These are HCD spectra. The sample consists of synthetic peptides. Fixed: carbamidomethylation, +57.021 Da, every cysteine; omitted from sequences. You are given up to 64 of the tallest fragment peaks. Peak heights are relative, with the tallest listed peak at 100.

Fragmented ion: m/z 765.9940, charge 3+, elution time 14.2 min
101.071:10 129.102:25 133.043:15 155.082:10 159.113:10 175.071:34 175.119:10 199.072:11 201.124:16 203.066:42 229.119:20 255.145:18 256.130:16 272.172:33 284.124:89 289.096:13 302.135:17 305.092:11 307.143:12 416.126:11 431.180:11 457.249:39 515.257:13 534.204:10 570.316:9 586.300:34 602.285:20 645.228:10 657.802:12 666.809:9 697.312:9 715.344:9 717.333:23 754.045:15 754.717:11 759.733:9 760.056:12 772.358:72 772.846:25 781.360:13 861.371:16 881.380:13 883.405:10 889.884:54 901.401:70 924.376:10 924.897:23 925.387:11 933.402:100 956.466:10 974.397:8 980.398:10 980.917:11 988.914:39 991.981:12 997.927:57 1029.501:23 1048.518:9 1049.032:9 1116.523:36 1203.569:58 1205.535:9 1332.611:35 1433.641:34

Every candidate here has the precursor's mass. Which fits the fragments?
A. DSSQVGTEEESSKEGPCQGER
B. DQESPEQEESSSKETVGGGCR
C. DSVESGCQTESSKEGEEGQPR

Choose C, DSVESGCQTESSKEGEEGQPR. Series b and y, matched ions: 2 for A, 2 for B and 24 for C.

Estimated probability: 99%
Peak annotations: 175.119 y1 | 272.172 y2 | 457.249 y4 | 586.300 y5 | 715.344 y6 | 772.358 y7 | 901.401 y8 | 1029.501 y9 | 515.257 y9++ | 1116.523 y10 | 1203.569 y11 | 602.285 y11++ | 1332.611 y12 | 666.809 y12++ | 1433.641 y13 | 717.333 y13++ | 781.360 y14++ | 861.371 y15++ | 889.884 y16++ | 933.402 y17++ | 997.927 y18++ | 203.066 b2 | 302.135 b3 | 431.180 b4 | 255.145 y2-NH3 | 883.405 y8-H2O | 657.802 y12-H2O++ | 772.846 y14-NH3++ | 881.380 y16-NH3++ | 924.897 y17-NH3++ | 988.914 y18-H2O++ | 284.124 b3-H2O | 175.071 a2 | 201.124 int(VE-CO) | 229.119 int(VE) | 289.096 int(CQ) | 305.092 int(SGC) | 101.071 imm. Q | 133.043 imm. C(cam)